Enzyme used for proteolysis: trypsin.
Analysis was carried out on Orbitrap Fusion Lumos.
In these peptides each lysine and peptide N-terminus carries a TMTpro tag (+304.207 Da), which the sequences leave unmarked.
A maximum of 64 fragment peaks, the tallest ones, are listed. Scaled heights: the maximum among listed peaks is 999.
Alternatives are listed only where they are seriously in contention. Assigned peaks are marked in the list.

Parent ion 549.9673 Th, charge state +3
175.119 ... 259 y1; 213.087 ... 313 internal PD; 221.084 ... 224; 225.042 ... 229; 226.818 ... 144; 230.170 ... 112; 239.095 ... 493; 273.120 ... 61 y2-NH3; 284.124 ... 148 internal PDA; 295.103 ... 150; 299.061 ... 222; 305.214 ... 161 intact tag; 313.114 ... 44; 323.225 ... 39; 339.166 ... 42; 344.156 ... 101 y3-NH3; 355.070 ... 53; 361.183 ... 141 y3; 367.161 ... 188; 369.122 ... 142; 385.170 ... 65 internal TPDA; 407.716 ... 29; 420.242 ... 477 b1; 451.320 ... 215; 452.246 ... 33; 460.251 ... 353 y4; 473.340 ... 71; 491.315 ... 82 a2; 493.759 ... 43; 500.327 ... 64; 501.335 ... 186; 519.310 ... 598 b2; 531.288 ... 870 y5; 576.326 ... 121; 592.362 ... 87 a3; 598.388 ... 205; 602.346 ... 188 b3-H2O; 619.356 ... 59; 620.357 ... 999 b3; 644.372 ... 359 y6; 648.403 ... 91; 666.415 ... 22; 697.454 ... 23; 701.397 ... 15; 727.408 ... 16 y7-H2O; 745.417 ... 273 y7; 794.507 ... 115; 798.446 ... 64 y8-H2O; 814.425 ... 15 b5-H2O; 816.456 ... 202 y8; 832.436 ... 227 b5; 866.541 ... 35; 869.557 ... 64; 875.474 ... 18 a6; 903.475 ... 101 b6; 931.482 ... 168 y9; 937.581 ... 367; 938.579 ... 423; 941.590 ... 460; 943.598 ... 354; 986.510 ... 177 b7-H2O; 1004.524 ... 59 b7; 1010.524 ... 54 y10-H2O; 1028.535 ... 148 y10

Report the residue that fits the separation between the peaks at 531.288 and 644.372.
The residue matching the gap of 113.084 is leucine or isoleucine (L/I), residue mass 113.084.

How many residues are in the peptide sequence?
13 residues.

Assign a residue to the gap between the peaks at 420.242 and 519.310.
Taking the difference yields 99.068, in agreement with valine (V), residue mass 99.068.

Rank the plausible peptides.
{"DVTPDATLAVADR": "99%"}

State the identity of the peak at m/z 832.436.
The peak at m/z 832.436 is assigned to b5, which represents the first 5 residues (DVTPD), charge 1+.

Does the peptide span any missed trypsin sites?
Missed cleavages: none.

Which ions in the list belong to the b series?
b1, b2, b3, b5, b6 and b7.

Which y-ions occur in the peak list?
y1, y3, y4, y5, y6, y7, y8, y9 and y10.